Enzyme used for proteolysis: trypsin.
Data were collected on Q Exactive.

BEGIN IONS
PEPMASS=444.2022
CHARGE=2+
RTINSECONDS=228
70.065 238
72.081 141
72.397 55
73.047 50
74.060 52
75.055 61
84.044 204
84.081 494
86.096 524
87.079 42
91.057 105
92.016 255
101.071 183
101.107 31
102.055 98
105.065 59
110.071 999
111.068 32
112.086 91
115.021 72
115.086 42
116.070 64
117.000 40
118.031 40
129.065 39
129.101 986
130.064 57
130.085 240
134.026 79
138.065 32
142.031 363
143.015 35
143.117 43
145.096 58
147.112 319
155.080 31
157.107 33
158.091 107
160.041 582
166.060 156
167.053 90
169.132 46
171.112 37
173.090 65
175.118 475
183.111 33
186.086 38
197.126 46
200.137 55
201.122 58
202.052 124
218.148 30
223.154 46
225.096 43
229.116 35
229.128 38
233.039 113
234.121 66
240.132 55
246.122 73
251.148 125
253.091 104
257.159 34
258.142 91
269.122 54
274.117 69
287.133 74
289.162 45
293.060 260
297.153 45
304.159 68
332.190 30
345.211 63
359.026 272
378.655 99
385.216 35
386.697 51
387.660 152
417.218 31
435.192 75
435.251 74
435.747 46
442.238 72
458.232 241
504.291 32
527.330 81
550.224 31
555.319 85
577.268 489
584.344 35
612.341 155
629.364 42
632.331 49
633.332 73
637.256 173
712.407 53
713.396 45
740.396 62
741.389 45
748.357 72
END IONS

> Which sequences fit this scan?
{"IHSDMER": "almost certain"}

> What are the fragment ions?
110.071 is Imm-H, 86.096 is Imm-L/I, 175.118 is y1, 84.044 is Imm-E-18, 637.256 is y5, 387.660 is y6^2, 251.148 is b2, 158.091 is y1-17, 378.655 is y6-18^2, 102.055 is Imm-E, 112.086 is Imm-R-17, 435.192 is parent-18^2, 287.133 is y2-17, 304.159 is y2, 223.154 is a2, 157.107 is y1-18, 550.224 is y4

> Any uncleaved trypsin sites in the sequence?
The peptide contains none.

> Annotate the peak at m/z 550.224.
The ion y4 gives the peak at m/z 550.224; it corresponds to the last 4 residues (DMER), charge 1+.

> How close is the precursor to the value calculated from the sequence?
The calculated m/z comes out at 444.2056, for an error of -7.7 ppm.

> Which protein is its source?
Ribosome-binding ATPase YchF (ychF, A0A0K2G823), residues 308 to 314.